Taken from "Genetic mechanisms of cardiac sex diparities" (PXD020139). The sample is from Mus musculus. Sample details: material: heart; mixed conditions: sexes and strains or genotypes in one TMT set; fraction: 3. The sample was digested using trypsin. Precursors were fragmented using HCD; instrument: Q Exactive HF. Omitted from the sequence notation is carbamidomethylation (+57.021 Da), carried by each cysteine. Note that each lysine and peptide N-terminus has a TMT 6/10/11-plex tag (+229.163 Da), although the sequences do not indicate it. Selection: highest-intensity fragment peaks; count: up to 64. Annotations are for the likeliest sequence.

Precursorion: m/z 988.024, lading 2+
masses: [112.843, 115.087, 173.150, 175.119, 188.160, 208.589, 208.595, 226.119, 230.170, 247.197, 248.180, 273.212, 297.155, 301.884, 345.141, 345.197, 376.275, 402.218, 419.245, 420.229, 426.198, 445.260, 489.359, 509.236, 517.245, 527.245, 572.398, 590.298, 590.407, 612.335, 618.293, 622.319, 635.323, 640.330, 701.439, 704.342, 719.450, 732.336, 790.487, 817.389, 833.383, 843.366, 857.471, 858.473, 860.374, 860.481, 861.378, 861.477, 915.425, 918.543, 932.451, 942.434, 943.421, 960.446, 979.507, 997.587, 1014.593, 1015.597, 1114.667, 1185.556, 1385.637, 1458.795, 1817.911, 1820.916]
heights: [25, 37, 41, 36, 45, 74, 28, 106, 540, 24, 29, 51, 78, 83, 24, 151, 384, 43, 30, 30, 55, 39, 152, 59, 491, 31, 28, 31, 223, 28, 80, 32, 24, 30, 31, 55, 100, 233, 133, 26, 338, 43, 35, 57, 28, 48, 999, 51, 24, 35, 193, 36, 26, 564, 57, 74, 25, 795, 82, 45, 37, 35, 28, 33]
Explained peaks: 226.119 = int PQ; 230.170 = whole tag; 297.155 = int PQA; 345.141 = int TNE; 345.197 = b1; 376.275 = y1; 402.218 = b2; 426.198 = int PQAE; 489.359 = y2; 517.245 = b3; 527.245 = int PQAET; 572.398 = y3-H2O; 590.298 = a4; 590.407 = y3; 618.293 = b4; 640.330 = int PQAETL; 701.439 = y4-H2O; 704.342 = a5; 719.450 = y4; 732.336 = b5; 790.487 = y5; 833.383 = a6; 843.366 = b6-H2O; 861.378 = b6; 918.543 = y6; 932.451 = a7; 942.434 = b7-H2O; 943.421 = b7-NH3; 960.446 = b7; 979.507 = p-NH3^2; 997.587 = y7-H2O; 1015.597 = y7; 1114.667 = y8; 1185.556 = b9; 1385.637 = b11; 1458.795 = y11
Proposed peptide: DGDTNEVPQAETLK (confidence 0.99)
Modifications: only the fixed ones | Calculated monoisotopic mass: 1974.0311 Da | Cleavages seen: 13 of 13 | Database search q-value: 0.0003 | From protein: Titin (Ttn, A2ASS6) | Species: Mus musculus